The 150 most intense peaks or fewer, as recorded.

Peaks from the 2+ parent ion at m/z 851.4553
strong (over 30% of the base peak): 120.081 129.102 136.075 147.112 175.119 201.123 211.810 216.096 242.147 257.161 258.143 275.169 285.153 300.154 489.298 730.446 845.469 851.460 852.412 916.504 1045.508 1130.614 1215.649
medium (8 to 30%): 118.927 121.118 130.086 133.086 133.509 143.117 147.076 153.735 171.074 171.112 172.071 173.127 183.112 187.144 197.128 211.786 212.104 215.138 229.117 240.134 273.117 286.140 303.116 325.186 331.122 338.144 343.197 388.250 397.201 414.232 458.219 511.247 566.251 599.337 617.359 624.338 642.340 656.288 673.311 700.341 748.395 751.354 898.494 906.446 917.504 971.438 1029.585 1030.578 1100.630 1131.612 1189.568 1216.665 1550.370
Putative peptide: LGNTTDALADIQTIQK
Probability: 99%
Calculated mass: 1700.8945 Da; Error: +0.9 ppm; Explained intensity: 65%; Backbone bonds with an ion: 13 of 15; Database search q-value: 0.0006; Neutral mass: 1700.896 Da
Ions assigned: 129.102 -> y1-H2O | 130.086 -> y1-NH3 | 143.117 -> a2 | 147.112 -> y1 | 171.112 -> b2 | 172.071 -> int GN | 187.144 -> int TI-CO | 197.128 -> int TI-H2O | 201.123 -> int DI-CO | 215.138 -> int TI | 216.096 -> int NT | 229.117 -> int DI | 242.147 -> int IQ | 257.161 -> a3 | 258.143 -> y2-NH3 | 273.117 -> int GNT | 275.169 -> y2 | 285.153 -> b3 | 300.154 -> int DAL | 325.186 -> int IQT-H2O | 343.197 -> int IQT | 388.250 -> y3 | 458.219 -> int DIQT | 489.298 -> y4 | 617.359 -> y5 | 656.288 -> b7-NH3 | 673.311 -> b7 | 730.446 -> y6 | 845.469 -> y7 | 851.460 -> parent++ | 898.494 -> y8-H2O | 916.504 -> y8 | 917.504 -> y8 M+1 | 1029.585 -> y9 | 1030.578 -> y9 M+1 | 1100.630 -> y10 | 1215.649 -> y11 | 1216.665 -> y11 M+1

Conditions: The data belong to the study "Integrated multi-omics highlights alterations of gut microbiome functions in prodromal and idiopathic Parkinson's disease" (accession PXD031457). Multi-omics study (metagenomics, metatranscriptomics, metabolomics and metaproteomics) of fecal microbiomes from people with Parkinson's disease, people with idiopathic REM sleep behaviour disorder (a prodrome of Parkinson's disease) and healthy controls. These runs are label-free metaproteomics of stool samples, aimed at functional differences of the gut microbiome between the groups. The sample: organism: human gut metagenome; material: feces. Proteins were digested with trypsin. The experiment used Q Exactive HF as its mass spectrometer.